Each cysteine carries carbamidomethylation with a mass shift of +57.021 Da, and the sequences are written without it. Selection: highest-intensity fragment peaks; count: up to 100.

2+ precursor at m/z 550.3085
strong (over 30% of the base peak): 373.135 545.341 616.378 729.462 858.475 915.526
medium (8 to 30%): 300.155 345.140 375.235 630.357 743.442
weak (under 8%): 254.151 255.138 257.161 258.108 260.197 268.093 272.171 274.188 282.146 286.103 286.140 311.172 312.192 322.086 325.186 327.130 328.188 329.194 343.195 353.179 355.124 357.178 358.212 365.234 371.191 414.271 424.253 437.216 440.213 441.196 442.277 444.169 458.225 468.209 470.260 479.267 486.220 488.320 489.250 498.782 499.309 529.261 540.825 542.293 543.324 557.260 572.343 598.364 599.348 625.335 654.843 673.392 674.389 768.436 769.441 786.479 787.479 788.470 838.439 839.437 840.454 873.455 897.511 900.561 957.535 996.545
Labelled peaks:
| m/z | ion |
|---|---|
| 272.17 | y2 +PR |
| 329.19 | y3 +G |
| 442.28 | y4 +L |
| 543.32 | y5 +T |
| 630.36 | y6 +S |
| 743.44 | y7 +L |
| 858.48 | y8 +D |
| 957.54 | y9 +V |
| 479.27 | y9++ |
| 357.18 | b4 |
| 470.26 | b5 +L |
| 840.45 | y8-H2O |
Leading candidate: AAVDLSTLGPR
Assignment confidence: 99%
Calculated mass: 1098.6033 Da; Explained intensity: 18%; Bonds covered: 8 of 10; Observed mass: 1098.602 Da; Stretches of unproven order: P10-R11

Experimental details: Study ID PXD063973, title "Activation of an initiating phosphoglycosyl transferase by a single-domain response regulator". Material from Myxococcus xanthus DK 1622 was analysed. Sample details: strain: DK1622 background; material: cells. Peptides were produced with trypsin as the protease. Precursors were fragmented using HCD; instrument: Orbitrap Exploris 480.